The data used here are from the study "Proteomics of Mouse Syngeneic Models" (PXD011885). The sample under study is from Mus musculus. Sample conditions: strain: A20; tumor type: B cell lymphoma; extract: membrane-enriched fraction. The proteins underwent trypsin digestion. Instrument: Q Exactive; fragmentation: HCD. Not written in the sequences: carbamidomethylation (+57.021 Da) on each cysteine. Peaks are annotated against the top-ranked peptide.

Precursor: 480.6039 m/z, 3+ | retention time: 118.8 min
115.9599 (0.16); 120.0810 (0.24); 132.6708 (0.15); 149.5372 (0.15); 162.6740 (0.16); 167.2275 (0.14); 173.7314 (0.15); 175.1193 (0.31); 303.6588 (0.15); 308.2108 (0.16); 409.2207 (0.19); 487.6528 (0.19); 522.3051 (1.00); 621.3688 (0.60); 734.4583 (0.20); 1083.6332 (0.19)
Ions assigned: {"175.1193": "y(1) +R", "409.2207": "y(3) +SF", "522.3051": "y(4) +L", "621.3688": "y(5) +V", "734.4583": "y(6) +L", "120.0810": "imm(F)"}
Possible identities:
1) IFSSAEALVLSFR (confidence 90%)
Molecular formula: C67H106N16O19
Mass error: +5.4 ppm
Share of listed intensity explained: 61%
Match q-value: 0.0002
Organism: Mus musculus
Neutral mass: 1438.790 Da